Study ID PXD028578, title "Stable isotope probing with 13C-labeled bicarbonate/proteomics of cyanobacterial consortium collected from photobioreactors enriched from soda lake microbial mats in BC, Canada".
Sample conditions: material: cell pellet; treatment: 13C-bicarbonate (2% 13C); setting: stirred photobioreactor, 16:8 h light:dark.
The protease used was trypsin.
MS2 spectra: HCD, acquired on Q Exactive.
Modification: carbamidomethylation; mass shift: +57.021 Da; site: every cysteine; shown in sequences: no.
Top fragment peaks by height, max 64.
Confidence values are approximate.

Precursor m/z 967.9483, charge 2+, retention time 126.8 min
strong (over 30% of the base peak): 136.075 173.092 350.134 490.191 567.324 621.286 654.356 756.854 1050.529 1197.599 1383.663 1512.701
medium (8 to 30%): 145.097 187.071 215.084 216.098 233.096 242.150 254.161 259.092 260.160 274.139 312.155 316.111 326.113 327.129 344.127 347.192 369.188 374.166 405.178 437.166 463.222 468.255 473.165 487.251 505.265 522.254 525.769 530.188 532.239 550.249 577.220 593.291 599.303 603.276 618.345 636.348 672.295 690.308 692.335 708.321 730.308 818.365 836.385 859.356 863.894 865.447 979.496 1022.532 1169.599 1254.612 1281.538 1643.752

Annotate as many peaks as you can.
{"654.36": "b6", "567.32": "b5", "1197.60": "b12", "1050.53": "b11", "1512.70": "b15", "173.09": "y2-H2O", "1383.66": "b14", "756.85": "b15^2", "274.14": "y3-H2O", "468.26": "b4", "1643.75": "b16", "979.50": "b10", "525.77": "b11^2", "369.19": "b3", "316.11": "int(GEE)", "187.07": "int(GE)", "692.34": "b14^2", "1281.54": "y13", "1254.61": "b13", "233.10": "int(MT)", "405.18": "y4-H2O", "1169.60": "a12", "1022.53": "a11", "636.35": "b6-H2O", "254.16": "b2", "259.09": "int(EE)", "215.08": "int(MT-H2O)", "312.16": "int(PDV)", "599.30": "b12^2", "863.89": "b17-H2O^2", "865.45": "b9"}

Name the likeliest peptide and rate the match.
RPDVVSPGGNAFGEEMTAT
ID confidence: confident
Lower-ranked matches: none in contention

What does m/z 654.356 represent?
At m/z 654.356: b6, corresponding to the first 6 residues (RPDVVS), charge 1+.

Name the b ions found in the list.
b2, b3, b4, b5, b6, b9, b10, b11, b12, b13, b14, b15 and b16.